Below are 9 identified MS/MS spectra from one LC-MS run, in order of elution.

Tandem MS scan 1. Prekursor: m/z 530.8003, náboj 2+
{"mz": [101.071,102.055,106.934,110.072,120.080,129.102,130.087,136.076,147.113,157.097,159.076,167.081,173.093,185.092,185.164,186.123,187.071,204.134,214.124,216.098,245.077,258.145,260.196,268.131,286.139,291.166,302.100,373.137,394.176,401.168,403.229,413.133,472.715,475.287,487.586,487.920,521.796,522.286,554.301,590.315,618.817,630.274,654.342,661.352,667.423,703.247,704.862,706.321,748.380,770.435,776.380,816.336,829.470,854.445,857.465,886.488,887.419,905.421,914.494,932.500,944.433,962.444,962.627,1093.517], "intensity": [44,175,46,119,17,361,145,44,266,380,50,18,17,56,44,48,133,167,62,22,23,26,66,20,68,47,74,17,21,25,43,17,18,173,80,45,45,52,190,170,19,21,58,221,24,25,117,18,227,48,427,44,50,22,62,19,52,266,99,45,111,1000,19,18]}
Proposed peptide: VIRNIACSGK
Est. probability: 0.90
Alternative assignments: n/a
Matched peaks: 147.11 [y_1 +K], 204.13 [y_2 +G], 291.17 [y_3 +S], 394.18 [y_4 +C], 667.42 [b_6], 770.44 [b_7 +C], 857.47 [b_8 +S], 914.49 [b_9 +G], 129.10 [y_1-H2O], 130.09 [y_1-NH3], 186.12 [y_2-H2O], 185.16 [a_2], 829.47 [a_8], 886.49 [a_9], 521.80 [parent-H2O 2+], 522.29 [parent-NH3 2+]

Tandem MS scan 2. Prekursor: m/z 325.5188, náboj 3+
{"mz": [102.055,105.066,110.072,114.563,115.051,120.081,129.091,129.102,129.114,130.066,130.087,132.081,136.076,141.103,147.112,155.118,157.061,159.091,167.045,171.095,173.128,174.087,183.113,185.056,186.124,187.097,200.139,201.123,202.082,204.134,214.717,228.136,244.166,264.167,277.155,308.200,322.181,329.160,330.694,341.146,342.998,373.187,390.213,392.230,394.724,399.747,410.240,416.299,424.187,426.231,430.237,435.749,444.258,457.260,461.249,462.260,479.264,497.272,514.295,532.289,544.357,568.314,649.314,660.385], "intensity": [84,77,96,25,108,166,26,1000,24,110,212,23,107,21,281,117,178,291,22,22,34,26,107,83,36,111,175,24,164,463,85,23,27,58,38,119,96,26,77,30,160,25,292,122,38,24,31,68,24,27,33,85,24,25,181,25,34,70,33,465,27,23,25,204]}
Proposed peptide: SNIKAAWGK
Est. probability: 0.99
Alternative assignments: n/a
Matched peaks: 147.11 [y_1 +K], 204.13 [y_2 +G], 390.21 [y_3 +W], 461.25 [y_4 +A], 532.29 [y_5 +A], 660.39 [y_6 +K], 330.69 [y_6 2+], 444.26 [y_8 2+ +NI], 202.08 [b_2 +SN], 514.30 [b_5 +IKA], 129.10 [y_1-H2O], 130.09 [y_1-NH3], 186.12 [y_2-H2O], 373.19 [y_3-NH3], 187.10 [y_3-NH3 2+], 322.18 [y_6-NH3 2+], 435.75 [y_8-NH3 2+], 185.06 [b_2-NH3], 426.23 [b_4-NH3], 497.27 [b_5-NH3], 568.31 [b_6-NH3], 174.09 [a_2], 200.14 [internal-KA], 228.14 [internal-NI], 329.16 [internal-AAW], 159.09 [Imm-W]

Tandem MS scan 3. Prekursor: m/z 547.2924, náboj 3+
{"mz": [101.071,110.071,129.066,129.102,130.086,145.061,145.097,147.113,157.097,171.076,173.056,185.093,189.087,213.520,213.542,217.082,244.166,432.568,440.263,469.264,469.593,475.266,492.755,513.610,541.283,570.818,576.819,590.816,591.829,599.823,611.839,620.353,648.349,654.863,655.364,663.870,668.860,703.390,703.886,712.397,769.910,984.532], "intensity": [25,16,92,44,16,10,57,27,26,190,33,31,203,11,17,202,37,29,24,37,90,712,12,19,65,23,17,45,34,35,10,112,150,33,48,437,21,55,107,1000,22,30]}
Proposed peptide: TDPSVRPMQERVPK
Est. probability: 0.99
Alternative assignments: n/a
Matched peaks: 147.11 [y_1 +K], 244.17 [y_2 +P], 984.53 [y_8], 570.82 [y_9 2+ +R], 620.35 [y_10 2+ +V], 663.87 [y_11 2+ +S], 712.40 [y_12 2+ +P], 475.27 [y_12 3+], 769.91 [y_13 2+ +D], 513.61 [y_13 3+], 217.08 [b_2 +TD], 129.10 [y_1-H2O], 130.09 [y_1-NH3], 611.84 [y_10-NH3 2+], 654.86 [y_11-H2O 2+], 703.39 [y_12-H2O 2+], 703.89 [y_12-NH3 2+], 189.09 [a_2], 541.28 [parent-H2O 3+], 157.10 [internal-PS-CO], 185.09 [internal-PS], 440.26 [internal-PSVR], 101.07 [Imm-Q], 655.36 [y_11-H2O 2+ iso1]

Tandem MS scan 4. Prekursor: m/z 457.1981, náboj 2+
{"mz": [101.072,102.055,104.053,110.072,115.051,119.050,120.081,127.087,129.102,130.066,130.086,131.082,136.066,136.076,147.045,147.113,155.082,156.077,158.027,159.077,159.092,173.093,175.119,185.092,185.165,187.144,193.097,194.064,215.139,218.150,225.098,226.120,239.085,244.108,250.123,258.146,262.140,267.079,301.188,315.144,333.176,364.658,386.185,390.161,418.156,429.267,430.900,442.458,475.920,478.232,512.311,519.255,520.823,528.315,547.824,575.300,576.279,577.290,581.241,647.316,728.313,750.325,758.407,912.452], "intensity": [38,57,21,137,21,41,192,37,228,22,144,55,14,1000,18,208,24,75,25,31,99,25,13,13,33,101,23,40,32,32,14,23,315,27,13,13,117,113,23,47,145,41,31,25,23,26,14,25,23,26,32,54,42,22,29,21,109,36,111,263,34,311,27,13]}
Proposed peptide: YCAGWADK
Est. probability: 0.99
Alternative assignments: n/a
Matched peaks: 147.11 [y_1 +K], 262.14 [y_2 +D], 333.18 [y_3 +A], 519.26 [y_4 +W], 576.28 [y_5 +G], 647.32 [y_6 +A], 750.33 [y_7 +C], 267.08 [b_2 +YC], 129.10 [y_1-H2O], 130.09 [y_1-NH3], 239.09 [a_2], 244.11 [internal-GW], 315.14 [internal-AGW], 386.19 [internal-AGWA], 418.16 [internal-CAGW], 136.08 [Imm-Y], 159.09 [Imm-W]

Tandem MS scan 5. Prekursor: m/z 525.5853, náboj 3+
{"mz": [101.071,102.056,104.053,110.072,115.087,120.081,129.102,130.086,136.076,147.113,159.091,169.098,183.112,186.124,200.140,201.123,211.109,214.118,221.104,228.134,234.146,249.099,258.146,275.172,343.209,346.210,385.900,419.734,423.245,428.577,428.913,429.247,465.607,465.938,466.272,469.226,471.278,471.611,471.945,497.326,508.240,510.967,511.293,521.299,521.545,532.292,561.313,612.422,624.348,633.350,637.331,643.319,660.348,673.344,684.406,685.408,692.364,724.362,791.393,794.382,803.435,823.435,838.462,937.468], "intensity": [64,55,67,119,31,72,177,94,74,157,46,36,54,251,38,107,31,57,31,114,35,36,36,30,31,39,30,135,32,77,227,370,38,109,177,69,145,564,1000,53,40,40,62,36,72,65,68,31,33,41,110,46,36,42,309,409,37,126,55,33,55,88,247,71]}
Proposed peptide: QVGQENQMQWAQK
Est. probability: 0.90
Alternative assignments: n/a
Matched peaks: 147.11 [y_1 +K], 275.17 [y_2 +Q], 346.21 [y_3 +A], 532.29 [y_4 +W], 660.35 [y_5 +Q], 791.39 [y_6 +M], 228.13 [b_2 +QV], 129.10 [y_1-H2O], 130.09 [y_1-NH3], 258.15 [y_2-NH3], 643.32 [y_5-NH3], 211.11 [b_2-NH3], 101.07 [a_1], 200.14 [a_2], 102.06 [Imm-E], 104.05 [Imm-M], 159.09 [Imm-W]

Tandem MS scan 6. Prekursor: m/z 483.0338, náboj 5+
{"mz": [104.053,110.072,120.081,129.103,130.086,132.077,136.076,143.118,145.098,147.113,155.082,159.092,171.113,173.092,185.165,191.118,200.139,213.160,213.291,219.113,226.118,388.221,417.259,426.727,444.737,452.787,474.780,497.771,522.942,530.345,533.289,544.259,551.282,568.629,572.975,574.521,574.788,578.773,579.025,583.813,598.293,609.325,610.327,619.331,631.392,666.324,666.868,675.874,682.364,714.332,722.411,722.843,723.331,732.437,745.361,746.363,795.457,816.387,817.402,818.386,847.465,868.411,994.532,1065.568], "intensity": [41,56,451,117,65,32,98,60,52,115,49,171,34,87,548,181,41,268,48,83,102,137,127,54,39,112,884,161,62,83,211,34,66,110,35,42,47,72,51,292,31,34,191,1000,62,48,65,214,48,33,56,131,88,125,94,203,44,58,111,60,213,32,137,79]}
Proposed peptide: VNSRAEMEIGRYHWMYPGSK
Est. probability: 0.90
Alternative assignments: n/a
Matched peaks: 147.11 [y_1 +K], 388.22 [y_4 +PGS], 551.28 [y_5 +Y], 868.41 [y_7 +WM], 544.26 [b_10 2+], 129.10 [y_1-H2O], 130.09 [y_1-NH3], 104.05 [Imm-M], 110.07 [Imm-H], 136.08 [Imm-Y], 159.09 [Imm-W]
Likely also present: VLATAFDTTLGGRK [z=3] - 213.16 [b_2], 417.26 [y_4], 530.35 [y_5], 631.39 [y_6], 732.44 [y_7], 847.47 [y_8], 994.53 [y_9], 1065.57 [y_10]

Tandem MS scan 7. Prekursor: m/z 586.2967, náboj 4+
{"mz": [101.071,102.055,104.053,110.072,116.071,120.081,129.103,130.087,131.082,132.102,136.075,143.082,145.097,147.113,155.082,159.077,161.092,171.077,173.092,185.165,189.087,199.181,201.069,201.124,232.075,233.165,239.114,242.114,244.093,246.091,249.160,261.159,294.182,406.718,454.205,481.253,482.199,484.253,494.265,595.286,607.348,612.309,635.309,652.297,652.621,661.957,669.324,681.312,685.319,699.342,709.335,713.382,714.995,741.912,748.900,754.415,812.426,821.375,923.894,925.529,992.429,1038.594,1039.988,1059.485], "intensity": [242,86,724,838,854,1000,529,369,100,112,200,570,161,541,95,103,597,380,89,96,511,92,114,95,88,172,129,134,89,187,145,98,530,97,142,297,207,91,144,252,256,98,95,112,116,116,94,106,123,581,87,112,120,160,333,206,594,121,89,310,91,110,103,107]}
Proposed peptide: MNASERELAACQLLISQHEAK
Est. probability: 0.90
Alternative assignments: n/a
Matched peaks: 147.11 [y_1 +K], 484.25 [y_4 +HEA], 612.31 [y_5 +Q], 699.34 [y_6 +S], 812.43 [y_7 +I], 406.72 [y_7 2+], 1038.59 [y_9 +LL], 246.09 [b_2 +MN], 709.34 [b_13 2+], 129.10 [y_1-H2O], 130.09 [y_1-NH3], 201.12 [y_2-NH3], 595.29 [y_5-NH3], 482.20 [internal-SQHE], 101.07 [Imm-Q], 102.06 [Imm-E], 104.05 [Imm-M], 110.07 [Imm-H]

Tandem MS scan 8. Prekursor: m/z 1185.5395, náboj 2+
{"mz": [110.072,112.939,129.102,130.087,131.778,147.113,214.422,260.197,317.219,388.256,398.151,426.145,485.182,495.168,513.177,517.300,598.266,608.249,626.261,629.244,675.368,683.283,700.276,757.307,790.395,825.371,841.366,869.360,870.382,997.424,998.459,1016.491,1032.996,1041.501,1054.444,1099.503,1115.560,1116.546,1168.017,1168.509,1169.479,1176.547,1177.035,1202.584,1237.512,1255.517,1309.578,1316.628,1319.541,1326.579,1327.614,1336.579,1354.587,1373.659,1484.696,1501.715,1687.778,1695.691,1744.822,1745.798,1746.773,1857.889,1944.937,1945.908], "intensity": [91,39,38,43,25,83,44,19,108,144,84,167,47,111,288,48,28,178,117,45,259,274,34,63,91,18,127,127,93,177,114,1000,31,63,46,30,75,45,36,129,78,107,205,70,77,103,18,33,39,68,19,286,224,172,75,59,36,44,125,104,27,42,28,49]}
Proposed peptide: (ac)-MDHSLGWQGNSVPEDGTEAGIK
Est. probability: 0.99
Alternative assignments: n/a
Matched peaks: 147.11 [y_1 +K], 260.20 [y_2 +I], 317.22 [y_3 +G], 388.26 [y_4 +A], 517.30 [y_5 +E], 675.37 [y_7 +GT], 790.40 [y_8 +D], 1016.49 [y_10 +PE], 1115.56 [y_11 +V], 1202.58 [y_12 +S], 1316.63 [y_13 +N], 1373.66 [y_14 +G], 1501.72 [y_15 +Q], 1744.82 [y_17 +GW], 1857.89 [y_18 +L], 1944.94 [y_19 +S], 1041.50 [y_20 2+ +H], 426.15 [b_3 +(ac)-MDH], 513.18 [b_4 +S], 626.26 [b_5 +L], 683.28 [b_6 +G], 869.36 [b_7 +W], 997.42 [b_8 +Q], 1054.44 [b_9 +G], 1255.52 [b_11 +NS], 1354.59 [b_12 +V], 129.10 [y_1-H2O], 130.09 [y_1-NH3], 1484.70 [y_15-NH3], 495.17 [b_4-H2O], 608.25 [b_5-H2O], 1237.51 [b_11-H2O], 1336.58 [b_12-H2O], 398.15 [a_3], 485.18 [a_4], 598.27 [a_5], 841.37 [a_7], 1177.04 [parent-NH3 2+], 629.24 [internal-PEDGTE], 110.07 [Imm-H]

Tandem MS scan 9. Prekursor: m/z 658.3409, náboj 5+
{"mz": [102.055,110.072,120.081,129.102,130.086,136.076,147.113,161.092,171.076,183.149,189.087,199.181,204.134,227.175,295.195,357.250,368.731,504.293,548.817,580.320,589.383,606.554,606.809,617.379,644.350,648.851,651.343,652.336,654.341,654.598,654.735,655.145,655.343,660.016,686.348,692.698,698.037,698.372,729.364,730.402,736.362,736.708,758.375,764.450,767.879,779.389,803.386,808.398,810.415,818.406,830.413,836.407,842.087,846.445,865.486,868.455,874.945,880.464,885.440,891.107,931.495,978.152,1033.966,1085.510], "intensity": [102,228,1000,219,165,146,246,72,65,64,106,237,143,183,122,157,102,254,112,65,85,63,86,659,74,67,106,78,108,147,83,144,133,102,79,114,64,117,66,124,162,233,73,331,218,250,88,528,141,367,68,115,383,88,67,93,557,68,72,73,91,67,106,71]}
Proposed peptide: FRSLLFTSEDDERIHMVDNFRPPQPLK
Est. probability: 0.90
Alternative assignments: n/a
Matched peaks: 147.11 [y_1 +K], 357.25 [y_3 +PL], 548.82 [y_9 2+], 846.45 [y_14 2+], 698.04 [y_17 3+ +DER], 736.36 [y_18 3+ +D], 779.39 [y_19 3+ +E], 808.40 [y_20 3+ +S], 842.09 [y_21 3+ +T], 891.11 [y_22 3+ +F], 504.29 [b_4], 617.38 [b_5 +L], 764.45 [b_6 +F], 865.49 [b_7 +T], 818.41 [b_20 3+], 129.10 [y_1-H2O], 130.09 [y_1-NH3], 589.38 [a_5], 654.74 [parent-H2O 5+], 161.09 [internal-TS-CO], 171.08 [internal-TS-H2O], 189.09 [internal-TS], 199.18 [internal-LL-CO], 227.18 [internal-LL], 102.06 [Imm-E], 110.07 [Imm-H], 120.08 [Imm-F], 698.37 [y_17 3+ iso1]

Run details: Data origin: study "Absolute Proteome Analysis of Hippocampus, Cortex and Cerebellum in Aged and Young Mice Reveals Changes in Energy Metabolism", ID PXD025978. Organism(s): Mus musculus. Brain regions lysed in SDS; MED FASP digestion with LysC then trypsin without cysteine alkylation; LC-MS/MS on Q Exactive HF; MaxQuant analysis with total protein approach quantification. Conditions of this sample: strain: C57BL/10J; extract: SDS lysate, MED FASP LysC and trypsin digest. enzyme=trypsin. Acquired on Q Exactive HF with HCD.